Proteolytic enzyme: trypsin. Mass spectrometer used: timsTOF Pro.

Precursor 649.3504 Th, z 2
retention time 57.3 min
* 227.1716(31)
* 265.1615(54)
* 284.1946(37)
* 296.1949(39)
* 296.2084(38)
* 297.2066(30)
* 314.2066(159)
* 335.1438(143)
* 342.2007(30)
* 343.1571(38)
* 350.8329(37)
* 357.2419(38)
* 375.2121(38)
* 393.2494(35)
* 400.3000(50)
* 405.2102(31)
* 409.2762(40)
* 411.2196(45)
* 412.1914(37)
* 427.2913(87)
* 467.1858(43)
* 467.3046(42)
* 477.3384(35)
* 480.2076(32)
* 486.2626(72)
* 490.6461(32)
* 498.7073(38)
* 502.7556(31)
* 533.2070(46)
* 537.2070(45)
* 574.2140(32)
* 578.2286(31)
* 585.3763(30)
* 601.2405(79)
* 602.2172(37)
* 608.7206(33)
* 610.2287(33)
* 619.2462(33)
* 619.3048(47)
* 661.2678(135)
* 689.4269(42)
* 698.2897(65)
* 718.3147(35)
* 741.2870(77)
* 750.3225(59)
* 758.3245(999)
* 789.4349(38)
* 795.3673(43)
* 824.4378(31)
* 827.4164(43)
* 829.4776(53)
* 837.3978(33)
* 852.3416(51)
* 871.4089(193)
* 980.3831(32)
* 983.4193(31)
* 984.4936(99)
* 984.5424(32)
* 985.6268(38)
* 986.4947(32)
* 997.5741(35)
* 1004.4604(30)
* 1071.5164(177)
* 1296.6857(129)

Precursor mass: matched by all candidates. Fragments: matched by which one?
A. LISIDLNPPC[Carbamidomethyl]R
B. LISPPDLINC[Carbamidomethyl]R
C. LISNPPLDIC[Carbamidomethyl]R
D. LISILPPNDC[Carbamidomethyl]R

Option D.

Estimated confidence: confident
Fragment annotation: 227.1716 is b2 | 296.1949 is b3-18 | 314.2066 is b3 | 335.1438 is y2 | 409.2762 is b4-18 | 427.2913 is b4 | 661.2678 is y5 | 741.2870 is y6-17 | 758.3245 is y6 | 871.4089 is y7 | 984.4936 is y8 | 1071.5164 is y9